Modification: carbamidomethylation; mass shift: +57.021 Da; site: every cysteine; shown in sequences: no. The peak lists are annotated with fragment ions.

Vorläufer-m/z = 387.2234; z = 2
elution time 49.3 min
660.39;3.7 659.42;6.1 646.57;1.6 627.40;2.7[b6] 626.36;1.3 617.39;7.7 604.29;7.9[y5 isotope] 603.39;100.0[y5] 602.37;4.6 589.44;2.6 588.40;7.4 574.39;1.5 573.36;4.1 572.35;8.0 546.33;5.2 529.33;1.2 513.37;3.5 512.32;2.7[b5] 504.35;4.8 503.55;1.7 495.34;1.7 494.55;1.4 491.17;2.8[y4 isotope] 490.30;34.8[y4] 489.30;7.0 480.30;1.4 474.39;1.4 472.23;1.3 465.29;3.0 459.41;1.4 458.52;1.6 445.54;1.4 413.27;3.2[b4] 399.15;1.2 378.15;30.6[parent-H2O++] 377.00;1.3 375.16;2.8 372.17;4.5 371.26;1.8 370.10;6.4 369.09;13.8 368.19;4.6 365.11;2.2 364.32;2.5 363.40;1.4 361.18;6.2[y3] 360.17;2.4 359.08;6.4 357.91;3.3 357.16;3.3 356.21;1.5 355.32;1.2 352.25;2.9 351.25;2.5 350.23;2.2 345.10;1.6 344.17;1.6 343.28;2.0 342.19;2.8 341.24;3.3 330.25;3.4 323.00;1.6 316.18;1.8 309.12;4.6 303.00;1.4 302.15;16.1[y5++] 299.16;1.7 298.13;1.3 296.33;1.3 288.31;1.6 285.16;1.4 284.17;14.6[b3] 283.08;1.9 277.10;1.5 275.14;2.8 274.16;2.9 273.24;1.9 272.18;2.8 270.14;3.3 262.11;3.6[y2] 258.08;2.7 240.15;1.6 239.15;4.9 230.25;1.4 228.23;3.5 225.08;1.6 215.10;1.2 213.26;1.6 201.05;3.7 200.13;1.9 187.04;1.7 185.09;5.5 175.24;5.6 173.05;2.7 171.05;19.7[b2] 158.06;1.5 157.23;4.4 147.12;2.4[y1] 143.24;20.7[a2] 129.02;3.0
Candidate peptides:
1. GLIEVDK [near certain]
Mods: none | Calculated mass: 772.4331 Da | Share of listed intensity explained: 52% | Measured neutral mass: 772.432 Da | Residues the ladder does not order: G1-L2

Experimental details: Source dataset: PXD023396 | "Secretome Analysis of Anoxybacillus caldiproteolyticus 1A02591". The sample was prepared from Thermaerobacillus caldiproteolyticus. Sample conditions: strain: 1A02591; material: culture supernatant (secretome); medium: casein medium (0.3% casein, 0.2% yeast extract, artificial seawater, pH 7.5); time: 12 h growth at 55°C; extract: TCA/acetone precipitated proteins, trypsin digest; genome: JAEILW000000000. Cleavage enzyme: trypsin. Recorded with CID fragmentation (instrument: LTQ Orbitrap Elite). Low-resolution MS/MS; allow 0.5 m/z on fragment masses.